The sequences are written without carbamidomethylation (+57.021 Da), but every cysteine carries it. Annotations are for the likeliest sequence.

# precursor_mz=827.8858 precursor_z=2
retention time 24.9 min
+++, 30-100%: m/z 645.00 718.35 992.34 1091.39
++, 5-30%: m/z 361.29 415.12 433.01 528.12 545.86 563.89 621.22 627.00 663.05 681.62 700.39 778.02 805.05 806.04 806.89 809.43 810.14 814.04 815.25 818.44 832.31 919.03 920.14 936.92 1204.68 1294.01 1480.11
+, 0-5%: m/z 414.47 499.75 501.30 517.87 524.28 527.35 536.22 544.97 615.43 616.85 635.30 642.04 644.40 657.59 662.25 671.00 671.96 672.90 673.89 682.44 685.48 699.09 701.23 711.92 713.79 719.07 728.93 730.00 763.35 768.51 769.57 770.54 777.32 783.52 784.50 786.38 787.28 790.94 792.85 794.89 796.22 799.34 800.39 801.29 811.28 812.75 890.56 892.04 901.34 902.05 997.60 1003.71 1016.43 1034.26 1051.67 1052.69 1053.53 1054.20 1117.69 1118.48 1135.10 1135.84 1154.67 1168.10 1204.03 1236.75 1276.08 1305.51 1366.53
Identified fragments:
- 718.35: y6
- 1091.39: y9
- 992.34: y8
- 681.62: y12 2+
- 832.31: y7
- 663.05: b6
- 433.01: b4-H2O
- 1204.68: y10
- 815.25: y7-NH3
- 621.22: y5
- 361.29: y3
- 635.30: a6
- 1016.43: b9-H2O
- 536.22: a5
- 1034.26: b9
- 1305.51: y11
- 524.28: y4
Candidates:
1. EYGTIVCNPPYGER [99%]
Formula: C72H107N19O24S; Calculated monoisotopic mass: 1653.7457 Da; Intensity explained: 40%; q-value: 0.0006; Taxon: Trichococcus patagoniensis

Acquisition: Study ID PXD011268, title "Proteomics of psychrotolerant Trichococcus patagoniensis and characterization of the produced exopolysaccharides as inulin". The sample derives from Trichococcus patagoniensis. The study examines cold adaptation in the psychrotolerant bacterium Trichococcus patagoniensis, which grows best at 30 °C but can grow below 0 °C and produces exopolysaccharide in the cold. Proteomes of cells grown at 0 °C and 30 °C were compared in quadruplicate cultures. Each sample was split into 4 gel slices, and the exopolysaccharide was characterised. Experimental condition: strain: DSM 18806T; material: cells; treatment: growth at 0 °C; extract: French press lysate, in-gel tryptic digest; fraction: gel slice c. The protease here was trypsin. Instrument: LTQ Orbitrap; fragmentation: CID. Fragment masses are of low resolution, good to about 0.5 m/z.